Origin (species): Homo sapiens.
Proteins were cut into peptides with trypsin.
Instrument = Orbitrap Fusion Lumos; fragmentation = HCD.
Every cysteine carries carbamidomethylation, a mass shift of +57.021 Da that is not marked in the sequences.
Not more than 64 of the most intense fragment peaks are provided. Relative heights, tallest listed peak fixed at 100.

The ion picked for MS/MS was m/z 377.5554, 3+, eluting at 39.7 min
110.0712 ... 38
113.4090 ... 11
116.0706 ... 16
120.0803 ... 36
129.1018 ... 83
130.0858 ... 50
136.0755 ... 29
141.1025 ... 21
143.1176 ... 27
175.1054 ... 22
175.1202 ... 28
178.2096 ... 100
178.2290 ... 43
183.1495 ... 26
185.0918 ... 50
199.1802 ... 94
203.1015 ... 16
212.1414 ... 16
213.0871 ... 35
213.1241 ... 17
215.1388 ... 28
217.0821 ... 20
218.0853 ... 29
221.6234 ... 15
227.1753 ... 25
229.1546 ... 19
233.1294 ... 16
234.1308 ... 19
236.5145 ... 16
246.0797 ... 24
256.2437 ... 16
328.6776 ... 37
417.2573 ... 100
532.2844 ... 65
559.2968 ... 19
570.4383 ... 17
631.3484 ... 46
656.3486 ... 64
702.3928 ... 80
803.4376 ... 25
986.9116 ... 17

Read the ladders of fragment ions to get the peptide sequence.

Since the precursor at m/z 377.5554 has charge 3+, its neutral mass is 1129.644 Da.

y ladder, read from the C-terminal end, beginning with water plus a proton (19.018):
y1 175.1202: +156.1024 = R
y? 417.2573: +242.1371 = tentatively E + L/I, or K + N, order unknown
y? 532.2844: +115.0271 = D
y? 631.3484: +99.0640 = V
y? 702.3928: +71.0444 = A
y? 803.4376: +101.0448 = T
Last y -> MH+ (whole peptide): 327.21 = an open gap

That gives {327.21}TAVD{242.1371}R; these steps do not settle the rest.

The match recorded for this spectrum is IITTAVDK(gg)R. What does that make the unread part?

IIT accounts for the 327.21 gap (calc. 327.216).
K(gg) accounts for the 242.1371 gap (calc. 242.138).
Peptide mass: 1129.646 Da (calculated).

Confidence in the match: very strong, 99%
Annotated peaks:
y1 175.1202
a2 199.1802
b2 227.1753
y2 417.2573
y3 532.2844
y4 631.3484
y5 702.3928
y6 803.4376